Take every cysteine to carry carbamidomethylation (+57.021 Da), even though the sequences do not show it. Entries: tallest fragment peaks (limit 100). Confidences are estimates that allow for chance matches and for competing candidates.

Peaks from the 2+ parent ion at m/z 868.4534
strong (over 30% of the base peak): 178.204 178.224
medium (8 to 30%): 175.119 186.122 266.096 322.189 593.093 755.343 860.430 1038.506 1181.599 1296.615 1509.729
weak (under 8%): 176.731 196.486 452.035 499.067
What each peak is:
175.119	y1 +R
322.189	y2 +F
1181.599	y8
1296.615	y9 +D
1509.729	y11 +NV
Candidate: ILNVDNMK(gg)QMIFR [0.90]
Mods: a diglycine remnant of ubiquitin on K8 | Calculated mass: 1734.8909 Da | Bond coverage: 5 of 12 | Residues the ladder does not order: N3-V4, N6-I11

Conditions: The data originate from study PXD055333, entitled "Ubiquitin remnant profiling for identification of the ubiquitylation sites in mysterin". The sample comes from Homo sapiens. Sample details: strain: HEK293T; material: cells; genotype: mysterin RING finger mutant (H4014N) overexpression; extract: K-ε-GG ubiquitin remnant peptide enrichment. Digested with trypsin. Setup: Orbitrap Fusion Lumos, HCD.